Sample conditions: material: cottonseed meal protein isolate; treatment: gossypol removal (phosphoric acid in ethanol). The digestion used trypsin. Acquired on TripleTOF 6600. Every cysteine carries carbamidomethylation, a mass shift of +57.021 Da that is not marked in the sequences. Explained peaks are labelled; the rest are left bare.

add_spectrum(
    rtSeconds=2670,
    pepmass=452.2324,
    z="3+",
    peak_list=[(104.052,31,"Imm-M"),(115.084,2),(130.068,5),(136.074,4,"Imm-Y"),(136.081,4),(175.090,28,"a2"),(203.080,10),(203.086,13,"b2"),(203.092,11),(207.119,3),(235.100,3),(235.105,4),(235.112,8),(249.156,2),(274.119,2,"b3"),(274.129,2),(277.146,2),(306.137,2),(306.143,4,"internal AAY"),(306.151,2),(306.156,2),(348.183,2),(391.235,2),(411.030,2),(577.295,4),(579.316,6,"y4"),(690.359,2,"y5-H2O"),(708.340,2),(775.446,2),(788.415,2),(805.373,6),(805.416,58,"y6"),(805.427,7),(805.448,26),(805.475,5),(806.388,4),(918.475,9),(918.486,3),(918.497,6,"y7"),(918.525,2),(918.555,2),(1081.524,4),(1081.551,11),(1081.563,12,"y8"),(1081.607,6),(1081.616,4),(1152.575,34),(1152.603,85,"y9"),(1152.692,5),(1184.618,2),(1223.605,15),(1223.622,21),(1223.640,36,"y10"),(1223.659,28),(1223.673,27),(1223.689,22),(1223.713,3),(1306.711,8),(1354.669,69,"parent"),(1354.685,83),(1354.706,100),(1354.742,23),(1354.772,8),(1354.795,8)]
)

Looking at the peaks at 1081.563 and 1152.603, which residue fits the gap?
Peak-to-peak difference 71.040; matches alanine (A), residue mass 71.037.

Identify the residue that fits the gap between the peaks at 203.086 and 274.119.
The residue mass of alanine (A) is 71.037, which matches the gap of 71.033.

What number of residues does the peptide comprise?
The peptide is 11 residues long.

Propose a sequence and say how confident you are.
MAAYLPEFEKR (confident)

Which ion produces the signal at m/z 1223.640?
The ion y10 gives the peak at m/z 1223.640; it corresponds to the last 10 residues (AAYLPEFEKR), charge 1+.